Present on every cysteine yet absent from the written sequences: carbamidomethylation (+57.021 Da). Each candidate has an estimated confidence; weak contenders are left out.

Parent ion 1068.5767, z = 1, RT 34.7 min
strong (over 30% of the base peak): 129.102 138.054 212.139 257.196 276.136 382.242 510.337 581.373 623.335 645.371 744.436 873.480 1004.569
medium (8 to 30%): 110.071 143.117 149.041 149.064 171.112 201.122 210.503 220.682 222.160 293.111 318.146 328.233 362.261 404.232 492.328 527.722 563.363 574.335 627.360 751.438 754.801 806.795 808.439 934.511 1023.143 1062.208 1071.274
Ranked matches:
* GLM(ox)KKAYEL 0.60
* GIM(ox)KKAYEL 0.35
Neutral mass: 1067.569 Da
Annotated peaks, taking the likeliest candidate: a2 143.117; b2 171.112; b3 318.146; b4-CH4SO 382.242; b5-CH4SO 510.337; b5 574.335; b6-CH4SO 581.373; y5 623.335; b6-H2O 627.360; b6 645.371; b7-CH4SO 744.436; y6 751.438; b7 808.439; b8-CH4SO 873.480; prec-CH4SO 1004.569

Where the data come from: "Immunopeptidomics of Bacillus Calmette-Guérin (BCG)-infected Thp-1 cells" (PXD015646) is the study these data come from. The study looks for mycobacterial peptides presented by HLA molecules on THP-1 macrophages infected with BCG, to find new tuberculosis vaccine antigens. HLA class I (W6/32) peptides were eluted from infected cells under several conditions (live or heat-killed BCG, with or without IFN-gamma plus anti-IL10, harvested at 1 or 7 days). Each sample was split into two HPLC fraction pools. Sample details: organism: Homo sapiens infected with Mycobacterium bovis BCG; strain: THP-1; material: macrophage-like cells (PMA-differentiated); treatment: infection with BCG-GFP; extract: HLA class I-bound peptides (W6/32 immunoprecipitation); fraction: pooled odd HPLC fractions. Keep in mind that nobody digested this sample with a protease before measuring it. The measurements were made on Orbitrap Fusion Lumos.